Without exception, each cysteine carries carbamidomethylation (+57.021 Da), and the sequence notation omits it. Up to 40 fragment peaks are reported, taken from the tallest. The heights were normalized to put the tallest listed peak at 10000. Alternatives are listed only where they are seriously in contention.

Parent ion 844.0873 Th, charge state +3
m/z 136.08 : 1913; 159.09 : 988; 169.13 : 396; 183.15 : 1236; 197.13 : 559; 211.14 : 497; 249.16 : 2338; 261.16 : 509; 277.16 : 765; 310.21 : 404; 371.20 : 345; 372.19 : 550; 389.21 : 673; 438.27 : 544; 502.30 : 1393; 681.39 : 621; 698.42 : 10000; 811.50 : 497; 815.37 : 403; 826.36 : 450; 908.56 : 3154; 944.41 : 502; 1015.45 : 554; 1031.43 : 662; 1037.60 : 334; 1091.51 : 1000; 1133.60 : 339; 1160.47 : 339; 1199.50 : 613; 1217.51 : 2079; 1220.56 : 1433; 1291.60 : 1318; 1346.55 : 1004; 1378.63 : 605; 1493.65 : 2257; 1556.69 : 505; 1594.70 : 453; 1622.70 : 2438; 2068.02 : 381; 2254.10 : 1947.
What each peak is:
136.08 → immonium Y
159.09 → immonium W
169.13 → internal PV-CO
183.15 → internal PI-CO
197.13 → internal PV
211.14 → internal PI
249.16 → a2
261.16 → y2
277.16 → b2
310.21 → internal IPV
371.20 → y3-H2O
372.19 → y3-NH3
389.21 → y3
438.27 → internal PVIQ
502.30 → y4
681.39 → y6-NH3
698.42 → y6
811.50 → y7
908.56 → y8
1037.60 → y9
1091.51 → b8
1220.56 → b9
1291.60 → b10
1378.63 → b11
1493.65 → b12
1594.70 → a13
1622.70 → b13
2068.02 → y18
2254.10 → y19
Top hit: YLWEDRLDEASDEPIPVIQNK [99%]
PTMs: none | Theoretical neutral mass: 2529.2387 Da | Precursor error: +0.5 ppm | Share of listed intensity explained: 84% | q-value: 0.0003 | Order not shown by the fragments: Y1-L2, E4-D8, P16-V17, N20-K21

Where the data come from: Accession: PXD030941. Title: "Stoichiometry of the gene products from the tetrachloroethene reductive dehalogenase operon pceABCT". Peptides were generated by digestion with trypsin. The spectra were recorded on Orbitrap Exploris 480.